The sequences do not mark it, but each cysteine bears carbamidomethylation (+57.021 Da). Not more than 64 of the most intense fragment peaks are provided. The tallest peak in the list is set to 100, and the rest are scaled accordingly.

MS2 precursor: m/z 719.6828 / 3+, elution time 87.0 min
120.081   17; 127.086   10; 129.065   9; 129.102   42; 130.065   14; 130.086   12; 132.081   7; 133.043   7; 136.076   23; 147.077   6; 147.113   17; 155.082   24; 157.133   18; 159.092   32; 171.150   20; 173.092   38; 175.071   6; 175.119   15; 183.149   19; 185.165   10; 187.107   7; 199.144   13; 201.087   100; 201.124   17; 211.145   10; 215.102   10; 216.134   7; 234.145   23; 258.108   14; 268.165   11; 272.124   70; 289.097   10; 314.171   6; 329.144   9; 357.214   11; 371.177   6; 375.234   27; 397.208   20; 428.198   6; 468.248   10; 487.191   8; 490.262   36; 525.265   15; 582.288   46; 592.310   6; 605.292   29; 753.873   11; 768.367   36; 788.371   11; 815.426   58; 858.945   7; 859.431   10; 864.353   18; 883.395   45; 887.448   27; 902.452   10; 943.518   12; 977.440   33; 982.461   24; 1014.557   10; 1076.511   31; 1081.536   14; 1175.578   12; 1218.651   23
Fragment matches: 129.102 y1-H2O, 130.086 y1-NH3, 136.076 immonium Y, 147.077 a2, 147.113 y1, 159.092 immonium W, 175.071 b2, 216.134 y2-H2O, 234.145 y2, 258.108 b3-H2O, 314.171 int. VVD, 397.208 y3, 468.248 y4, 525.265 y5, 582.288 y6, 768.367 y7, 788.371 b14++, 864.353 b8, 883.395 y8, 977.440 b9, 982.461 y9, 1076.511 b10, 1081.536 y10, 1175.578 b11
Peptide: SSTSEDKELVVVDWGGAYSK
Certainty: confident
Chemical formula: C94H145N23O35 | Monoisotopic mass: 2156.0273 Da | Precursor mass error: -0.4 ppm | Intensity explained: 40% | Cleavages seen: 13 of 19 | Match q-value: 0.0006 | Precursor neutral mass: 2156.027 Da | Order not fixed by the main ion series: T3-E8

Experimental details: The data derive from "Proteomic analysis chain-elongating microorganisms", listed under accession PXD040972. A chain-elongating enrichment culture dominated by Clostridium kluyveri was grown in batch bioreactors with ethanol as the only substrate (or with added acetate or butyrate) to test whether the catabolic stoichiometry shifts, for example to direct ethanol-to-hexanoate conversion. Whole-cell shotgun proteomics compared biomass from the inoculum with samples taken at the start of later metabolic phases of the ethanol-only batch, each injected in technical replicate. The sample: organism: Clostridium kluyveri-dominated enrichment culture; material: cell pellet; medium: mineral medium. Protease used: trypsin. The peptide ions were fragmented by HCD; the mass spectrometer was Q Exactive.